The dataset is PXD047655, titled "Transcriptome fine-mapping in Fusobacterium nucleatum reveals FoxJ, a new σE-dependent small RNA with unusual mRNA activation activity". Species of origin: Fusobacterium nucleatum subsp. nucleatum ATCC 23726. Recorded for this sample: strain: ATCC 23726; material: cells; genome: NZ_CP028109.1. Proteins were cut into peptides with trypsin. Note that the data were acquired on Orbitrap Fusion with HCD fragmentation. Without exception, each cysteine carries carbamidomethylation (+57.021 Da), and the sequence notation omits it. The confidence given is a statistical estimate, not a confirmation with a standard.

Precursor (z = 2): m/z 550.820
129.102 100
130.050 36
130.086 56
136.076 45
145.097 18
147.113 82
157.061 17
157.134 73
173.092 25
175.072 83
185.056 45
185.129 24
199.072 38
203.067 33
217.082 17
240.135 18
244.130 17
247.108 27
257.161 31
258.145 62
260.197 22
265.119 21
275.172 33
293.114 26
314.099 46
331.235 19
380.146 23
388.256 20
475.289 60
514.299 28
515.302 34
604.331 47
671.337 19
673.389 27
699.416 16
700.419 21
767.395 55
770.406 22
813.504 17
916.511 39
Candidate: ALDKNEVALK
Reliability: 0.99
Mods: none
Chemical formula: C48H85N13O16
Explained intensity: 36%
Source protein: Tetratricopeptide repeat protein (HMPREF0397_0477, D5RB92)
Residues: 368-377
Protein's organism: Fusobacterium nucleatum
Precursor neutral mass: 1099.625 Da
Residues the ladder does not order: D3-K4, N5-E6
Fragment annotation: y(1) 147.113, y(2) 260.197, y(3) 331.235, y(6) 673.389, y(8) 916.511, y(9)²⁺ 515.302, b(2) 185.129, b(6) 671.337, b(7) 770.406, y(1)-H2O 129.102, y(1)-NH3 130.086, a(2) 157.134
Looks chimeric with: DSEYESLQK, 2+, precursor 549.75. Ions: b(2) 203.067, y(2) 275.172, y(3) 388.256, y(4) 475.289, y(5) 604.331, y(6) 767.395